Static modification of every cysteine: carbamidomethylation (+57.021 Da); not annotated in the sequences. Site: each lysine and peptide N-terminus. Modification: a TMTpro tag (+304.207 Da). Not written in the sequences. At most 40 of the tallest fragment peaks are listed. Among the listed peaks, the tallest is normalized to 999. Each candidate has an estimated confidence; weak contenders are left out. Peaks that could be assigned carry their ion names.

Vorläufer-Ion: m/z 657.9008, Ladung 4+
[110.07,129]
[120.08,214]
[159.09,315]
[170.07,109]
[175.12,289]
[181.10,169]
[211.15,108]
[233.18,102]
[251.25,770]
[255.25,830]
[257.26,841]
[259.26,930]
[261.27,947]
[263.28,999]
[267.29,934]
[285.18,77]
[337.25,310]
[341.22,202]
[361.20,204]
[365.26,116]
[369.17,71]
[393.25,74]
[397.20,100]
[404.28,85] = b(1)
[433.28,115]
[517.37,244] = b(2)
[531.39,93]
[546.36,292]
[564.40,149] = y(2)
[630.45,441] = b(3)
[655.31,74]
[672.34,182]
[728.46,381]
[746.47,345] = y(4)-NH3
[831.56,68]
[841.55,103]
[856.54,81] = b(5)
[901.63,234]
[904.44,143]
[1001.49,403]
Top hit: VLLPEDPLISGLLNSQALK
P(correct): 0.90
Modifications: only the fixed ones
Calculated mass: 2627.5759 Da
Intensity explained: 11%
Bonds covered: 5 of 18
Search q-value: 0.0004
Precursor neutral mass: 2627.574 Da

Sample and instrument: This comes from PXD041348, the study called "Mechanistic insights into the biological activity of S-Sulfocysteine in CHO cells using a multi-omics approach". Species: Cricetulus griseus. Conditions of this sample: run type: fraction series; strain: CHO-K1 GS; material: cells; extract: tryptic peptides, high pH reversed-phase fraction; fraction: fraction 4. The protease used was trypsin. These spectra were measured on timsTOF Pro.